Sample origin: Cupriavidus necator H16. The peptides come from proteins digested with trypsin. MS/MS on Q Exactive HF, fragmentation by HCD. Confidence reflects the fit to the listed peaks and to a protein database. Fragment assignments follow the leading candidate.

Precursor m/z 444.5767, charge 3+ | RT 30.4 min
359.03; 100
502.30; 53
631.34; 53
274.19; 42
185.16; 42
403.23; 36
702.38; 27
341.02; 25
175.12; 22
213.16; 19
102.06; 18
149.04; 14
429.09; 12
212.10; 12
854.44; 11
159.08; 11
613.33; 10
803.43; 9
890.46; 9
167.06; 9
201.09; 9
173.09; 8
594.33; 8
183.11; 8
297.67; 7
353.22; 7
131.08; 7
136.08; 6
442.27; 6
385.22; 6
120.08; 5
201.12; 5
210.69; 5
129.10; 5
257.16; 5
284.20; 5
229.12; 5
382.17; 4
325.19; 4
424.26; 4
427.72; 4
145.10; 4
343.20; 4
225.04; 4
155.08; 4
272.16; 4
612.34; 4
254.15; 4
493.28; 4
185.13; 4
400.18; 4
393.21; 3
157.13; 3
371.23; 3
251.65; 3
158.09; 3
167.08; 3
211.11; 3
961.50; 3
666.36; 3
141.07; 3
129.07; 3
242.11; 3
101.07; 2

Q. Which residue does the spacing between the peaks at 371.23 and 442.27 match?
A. The gap is 71.04, which matches alanine (A), residue mass 71.04.

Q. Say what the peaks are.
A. y1 +R = 175.12; y2 +V = 274.19; y3 +E = 403.23; y4 +V = 502.30; y4++ = 251.65; y5 +E = 631.34; y6 +A = 702.38; y7 +T = 803.43; y8 +S = 890.46; y9 +A = 961.50; b2 +VL = 213.16; b3 +A = 284.20; b4 +S = 371.23; b5 +A = 442.27; y1-NH3 = 158.09; y2-NH3 = 257.16; y3-H2O = 385.22; y5-H2O = 613.33; y7-H2O++ = 393.21; b4-H2O = 353.22; b5-H2O = 424.26; b7-H2O = 612.34; a2 = 185.16; internal-AS-CO = 131.08; internal-AS-H2O = 141.07; internal-TA-CO = 145.10; internal-TA-H2O = 155.08; internal-LA-CO = 157.13; internal-AS = 159.08; internal-TA = 173.09; internal-LA = 185.13; internal-AE = 201.09; internal-EV-CO = 201.12; internal-EV-H2O = 211.11; internal-EV = 229.12; internal-LAS-H2O = 254.15; internal-LAS = 272.16; internal-LASA = 343.20; immonium E = 102.06

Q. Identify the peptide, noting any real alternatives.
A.
* VLASASTAEVEVR: firm, 99%

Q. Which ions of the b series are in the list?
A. b2, b3, b4 and b5.

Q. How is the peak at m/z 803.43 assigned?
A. m/z 803.43 is labelled y7, which refers to the last 7 residues (TAEVEVR), charge 1+.